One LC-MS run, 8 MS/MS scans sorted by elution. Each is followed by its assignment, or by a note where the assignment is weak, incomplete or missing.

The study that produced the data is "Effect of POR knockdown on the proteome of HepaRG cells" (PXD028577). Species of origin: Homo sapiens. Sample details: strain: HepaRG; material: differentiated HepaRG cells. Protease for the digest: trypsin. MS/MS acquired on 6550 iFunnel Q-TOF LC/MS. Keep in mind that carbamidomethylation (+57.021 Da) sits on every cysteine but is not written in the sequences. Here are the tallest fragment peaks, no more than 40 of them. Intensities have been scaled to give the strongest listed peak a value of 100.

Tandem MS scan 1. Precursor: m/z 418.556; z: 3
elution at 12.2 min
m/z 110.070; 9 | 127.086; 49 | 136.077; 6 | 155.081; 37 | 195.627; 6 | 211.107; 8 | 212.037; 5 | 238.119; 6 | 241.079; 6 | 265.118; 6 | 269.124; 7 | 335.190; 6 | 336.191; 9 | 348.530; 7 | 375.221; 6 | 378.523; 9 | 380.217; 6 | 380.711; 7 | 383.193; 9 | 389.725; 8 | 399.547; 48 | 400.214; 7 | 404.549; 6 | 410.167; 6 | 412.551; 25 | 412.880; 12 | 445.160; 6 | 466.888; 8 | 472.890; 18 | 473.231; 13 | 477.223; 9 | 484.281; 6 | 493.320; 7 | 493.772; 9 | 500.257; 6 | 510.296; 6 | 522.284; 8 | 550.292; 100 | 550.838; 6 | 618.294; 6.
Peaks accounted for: none
Best candidate: unknown
Observed mass: 1252.646 Da

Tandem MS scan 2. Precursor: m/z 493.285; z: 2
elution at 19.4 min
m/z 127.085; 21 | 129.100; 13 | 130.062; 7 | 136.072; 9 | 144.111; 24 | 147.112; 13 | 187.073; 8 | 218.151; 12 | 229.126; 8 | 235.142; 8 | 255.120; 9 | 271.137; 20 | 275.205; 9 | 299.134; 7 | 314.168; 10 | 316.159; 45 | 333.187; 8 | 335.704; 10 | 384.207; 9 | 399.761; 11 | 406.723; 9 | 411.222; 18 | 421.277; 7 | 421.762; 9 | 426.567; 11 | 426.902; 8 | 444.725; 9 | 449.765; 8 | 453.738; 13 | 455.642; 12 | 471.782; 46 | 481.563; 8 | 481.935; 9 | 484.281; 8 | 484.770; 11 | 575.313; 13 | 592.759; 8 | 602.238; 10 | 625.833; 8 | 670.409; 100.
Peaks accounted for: none
Best candidate: unknown
Observed mass: 984.555 Da

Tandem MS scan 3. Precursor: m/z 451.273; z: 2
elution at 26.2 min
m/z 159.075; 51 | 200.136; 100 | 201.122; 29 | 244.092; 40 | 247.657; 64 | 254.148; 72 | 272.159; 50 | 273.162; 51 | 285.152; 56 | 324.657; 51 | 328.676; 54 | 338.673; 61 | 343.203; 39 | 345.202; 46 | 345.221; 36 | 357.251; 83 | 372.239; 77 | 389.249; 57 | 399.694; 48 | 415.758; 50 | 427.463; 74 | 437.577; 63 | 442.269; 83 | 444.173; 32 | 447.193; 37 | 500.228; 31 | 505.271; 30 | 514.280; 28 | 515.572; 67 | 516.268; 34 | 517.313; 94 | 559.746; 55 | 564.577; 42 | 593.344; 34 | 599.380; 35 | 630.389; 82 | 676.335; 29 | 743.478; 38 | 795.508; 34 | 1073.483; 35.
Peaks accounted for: 389.249 is y3 +K(+43.01)AK, 517.313 is y4 +Q, 630.389 is y5 +I, 743.478 is y6 +L, 372.239 is y6^2+, 415.758 is y7^2+ +S, 159.075 is b2 +AS, 272.159 is b3 +L, 201.122 is y2-NH3, 254.148 is b3-H2O, 442.269 is p-H2O^2+
Best candidate: ASLIQK(+43.01)AK
Confidence: 80%
Lower-ranked matches: ASLIQKAK(+43.01) - 5%
Observed mass: 900.531 Da

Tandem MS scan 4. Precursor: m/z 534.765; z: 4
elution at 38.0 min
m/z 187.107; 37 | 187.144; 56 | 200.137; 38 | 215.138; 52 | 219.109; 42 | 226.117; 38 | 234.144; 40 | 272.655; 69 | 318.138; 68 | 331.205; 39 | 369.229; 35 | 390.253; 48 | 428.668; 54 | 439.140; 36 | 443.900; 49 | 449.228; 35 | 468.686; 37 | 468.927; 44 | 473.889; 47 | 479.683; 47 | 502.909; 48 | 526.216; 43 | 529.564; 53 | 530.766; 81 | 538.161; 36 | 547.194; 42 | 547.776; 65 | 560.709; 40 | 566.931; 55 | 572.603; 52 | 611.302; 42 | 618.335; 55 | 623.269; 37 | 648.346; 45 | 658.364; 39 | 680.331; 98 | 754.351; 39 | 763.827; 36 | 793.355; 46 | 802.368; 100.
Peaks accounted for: none
Best candidate: none found
Observed mass: 2135.031 Da

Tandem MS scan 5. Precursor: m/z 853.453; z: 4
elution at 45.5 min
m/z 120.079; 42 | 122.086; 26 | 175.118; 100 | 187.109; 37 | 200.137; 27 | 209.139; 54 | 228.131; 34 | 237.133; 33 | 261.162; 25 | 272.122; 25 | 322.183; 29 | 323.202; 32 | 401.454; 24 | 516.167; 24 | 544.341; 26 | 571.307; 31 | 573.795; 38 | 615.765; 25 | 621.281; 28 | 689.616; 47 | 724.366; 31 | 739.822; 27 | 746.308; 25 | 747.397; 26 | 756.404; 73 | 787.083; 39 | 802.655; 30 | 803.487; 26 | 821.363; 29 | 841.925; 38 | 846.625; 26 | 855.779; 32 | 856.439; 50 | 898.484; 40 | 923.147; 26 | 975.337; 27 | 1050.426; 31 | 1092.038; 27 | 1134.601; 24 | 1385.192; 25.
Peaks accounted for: none
Best candidate: unidentified
Observed mass: 3409.783 Da

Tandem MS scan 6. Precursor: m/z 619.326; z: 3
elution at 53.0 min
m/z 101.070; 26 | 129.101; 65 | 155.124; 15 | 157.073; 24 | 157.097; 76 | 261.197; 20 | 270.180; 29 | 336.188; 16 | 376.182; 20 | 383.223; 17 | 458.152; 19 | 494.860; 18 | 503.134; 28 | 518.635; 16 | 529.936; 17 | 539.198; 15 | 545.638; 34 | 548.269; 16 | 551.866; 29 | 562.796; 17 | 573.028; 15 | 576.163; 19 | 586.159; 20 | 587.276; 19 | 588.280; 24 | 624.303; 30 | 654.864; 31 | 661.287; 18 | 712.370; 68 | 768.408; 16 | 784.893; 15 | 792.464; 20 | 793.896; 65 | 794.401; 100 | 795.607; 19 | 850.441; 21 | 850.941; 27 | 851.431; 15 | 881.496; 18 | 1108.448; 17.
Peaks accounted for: 768.408 is y8, 881.496 is y9 +L, 562.796 is y11^2+ +DQ, 654.864 is y13^2+ +LA, 712.370 is y14^2+ +D, 793.896 is y15^2+ +Y, 850.441 is y16^2+ +L, 157.097 is b1 +(+43.01)-L, 270.180 is b2 +L, 548.269 is b4 +YD, 784.893 is y15-H2O^2+, 129.101 is a1, 101.070 is imm Q, 794.401 is y15^2+ isotope, 850.941 is y16^2+ isotope
Best candidate: (+43.01)-LLYDLADQLHAAVGASR
Confidence: 40%
Observed mass: 1854.956 Da

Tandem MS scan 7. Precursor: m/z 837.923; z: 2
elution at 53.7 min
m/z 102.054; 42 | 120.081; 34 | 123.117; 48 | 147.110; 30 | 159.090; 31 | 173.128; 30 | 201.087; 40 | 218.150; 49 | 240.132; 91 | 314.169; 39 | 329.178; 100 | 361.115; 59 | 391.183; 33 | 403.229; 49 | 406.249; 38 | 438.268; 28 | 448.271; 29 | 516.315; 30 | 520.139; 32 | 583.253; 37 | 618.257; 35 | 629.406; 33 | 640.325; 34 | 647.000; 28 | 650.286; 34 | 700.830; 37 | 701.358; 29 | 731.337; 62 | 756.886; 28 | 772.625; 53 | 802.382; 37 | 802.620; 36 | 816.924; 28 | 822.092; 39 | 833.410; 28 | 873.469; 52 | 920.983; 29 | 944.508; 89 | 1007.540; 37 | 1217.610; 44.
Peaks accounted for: 147.110 is y1 +K, 218.150 is y2 +A, 403.229 is y4 +NA, 516.315 is y5 +I, 629.406 is y6 +L, 873.469 is y8 +DE, 944.508 is y9 +A, 1217.610 is y11 +CL, 329.178 is b3 +(+43.01)-TIA, 618.257 is b5 +EC, 731.337 is b6 +L, 802.382 is b7 +A, 700.830 is y13-NH3^2+, 756.886 is y14-H2O^2+, 240.132 is b2-H2O, 201.087 is internal-AE, 314.169 is internal-IAE, 361.115 is internal-AEC, 102.054 is imm E
Best candidate: (+43.01)-TIAECLADELINAAK
Confidence: 90%
PTMs: carbamylation on the N-terminus
Calculated monoisotopic mass: 1673.8294 Da
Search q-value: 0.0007
Observed mass: 1673.831 Da

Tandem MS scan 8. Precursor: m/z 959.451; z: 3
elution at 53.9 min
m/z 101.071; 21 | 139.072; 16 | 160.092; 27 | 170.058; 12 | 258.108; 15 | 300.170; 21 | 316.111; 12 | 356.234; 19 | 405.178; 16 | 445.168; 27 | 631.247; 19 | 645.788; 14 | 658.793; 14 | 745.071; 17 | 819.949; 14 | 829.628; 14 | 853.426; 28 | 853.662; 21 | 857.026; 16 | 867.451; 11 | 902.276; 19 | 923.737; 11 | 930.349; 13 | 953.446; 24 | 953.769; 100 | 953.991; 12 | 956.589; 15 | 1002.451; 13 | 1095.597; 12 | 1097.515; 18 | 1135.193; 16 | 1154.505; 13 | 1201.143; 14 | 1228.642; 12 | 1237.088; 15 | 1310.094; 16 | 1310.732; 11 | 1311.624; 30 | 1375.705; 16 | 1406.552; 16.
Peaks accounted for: none
Best candidate: no confident match
Observed mass: 2875.331 Da